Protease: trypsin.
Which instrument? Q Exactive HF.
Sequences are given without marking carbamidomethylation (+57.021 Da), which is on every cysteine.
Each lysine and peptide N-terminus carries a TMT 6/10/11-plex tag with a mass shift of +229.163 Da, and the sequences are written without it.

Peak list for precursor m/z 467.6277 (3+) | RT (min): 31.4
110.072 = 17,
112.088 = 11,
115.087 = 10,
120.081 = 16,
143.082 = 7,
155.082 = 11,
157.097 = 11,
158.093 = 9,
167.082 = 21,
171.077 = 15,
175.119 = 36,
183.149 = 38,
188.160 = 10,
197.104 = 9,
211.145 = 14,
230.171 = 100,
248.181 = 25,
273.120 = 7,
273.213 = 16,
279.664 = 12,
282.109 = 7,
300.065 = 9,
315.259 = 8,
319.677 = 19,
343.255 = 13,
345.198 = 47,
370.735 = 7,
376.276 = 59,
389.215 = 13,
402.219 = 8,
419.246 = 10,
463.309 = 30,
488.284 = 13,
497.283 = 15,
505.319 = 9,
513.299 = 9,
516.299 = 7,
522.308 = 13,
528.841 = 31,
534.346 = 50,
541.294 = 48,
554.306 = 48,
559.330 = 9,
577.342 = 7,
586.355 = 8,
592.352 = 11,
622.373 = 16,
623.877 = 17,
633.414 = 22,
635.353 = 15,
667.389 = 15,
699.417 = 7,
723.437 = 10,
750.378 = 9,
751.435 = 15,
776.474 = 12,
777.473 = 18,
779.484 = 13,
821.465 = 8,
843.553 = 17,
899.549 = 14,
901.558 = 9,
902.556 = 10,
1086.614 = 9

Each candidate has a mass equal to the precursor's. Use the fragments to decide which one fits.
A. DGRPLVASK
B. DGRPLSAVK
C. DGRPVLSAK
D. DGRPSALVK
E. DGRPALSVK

A; DGRPLVASK. b and y ions matched to peaks: 10 for A, 8 for B, 8 for C, 7 for D and 7 for E.

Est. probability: 99%
Explained peaks: 376.28 is y1, 463.31 is y2, 534.35 is y3, 633.41 is y4, 843.55 is y6, 528.84 is y8^2, 345.20 is b1, 402.22 is b2, 279.66 is b3^2, 513.30 is b8^2, 541.29 is b3-NH3, 319.68 is b4-NH3^2, 751.44 is b5-NH3, 112.09 is R-NH3 immonium, 230.17 is tag ion